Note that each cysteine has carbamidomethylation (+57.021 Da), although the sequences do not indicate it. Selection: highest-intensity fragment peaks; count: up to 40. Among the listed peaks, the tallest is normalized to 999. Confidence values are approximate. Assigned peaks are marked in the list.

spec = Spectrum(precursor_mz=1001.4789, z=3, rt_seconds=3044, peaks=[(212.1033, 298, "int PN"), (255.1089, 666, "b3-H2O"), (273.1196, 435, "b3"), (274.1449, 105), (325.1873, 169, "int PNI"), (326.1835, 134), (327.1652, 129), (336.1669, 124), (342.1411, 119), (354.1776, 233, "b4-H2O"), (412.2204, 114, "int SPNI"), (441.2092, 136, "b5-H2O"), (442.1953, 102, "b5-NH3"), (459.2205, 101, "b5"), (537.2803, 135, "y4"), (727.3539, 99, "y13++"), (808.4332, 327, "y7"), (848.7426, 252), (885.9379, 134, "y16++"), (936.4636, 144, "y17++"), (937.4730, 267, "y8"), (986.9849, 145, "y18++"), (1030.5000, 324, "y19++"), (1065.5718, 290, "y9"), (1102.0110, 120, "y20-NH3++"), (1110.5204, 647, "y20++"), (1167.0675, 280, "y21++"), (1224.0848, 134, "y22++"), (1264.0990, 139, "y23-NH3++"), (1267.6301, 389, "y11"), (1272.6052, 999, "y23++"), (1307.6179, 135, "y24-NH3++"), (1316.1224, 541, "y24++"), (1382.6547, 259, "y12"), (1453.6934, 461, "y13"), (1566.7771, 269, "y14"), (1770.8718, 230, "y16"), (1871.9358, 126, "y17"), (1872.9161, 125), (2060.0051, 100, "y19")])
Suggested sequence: ANSVSPNICSTTGFIADSDKEGTLTNFR (confidence 0.99)
PTMs: only the fixed ones
Formula: C126H200N36O47S
Precursor mass error: +2.0 ppm
Explained intensity: 90%
Cleavages seen: 18 of 27
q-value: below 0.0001
Protein's organism: Frankia alni

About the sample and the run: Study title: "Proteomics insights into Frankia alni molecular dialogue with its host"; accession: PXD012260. Sample source (organism): Frankia alni ACN14a. Sample details: strain: ACN14a. The digestion used trypsin. The peptides were measured on Q Exactive.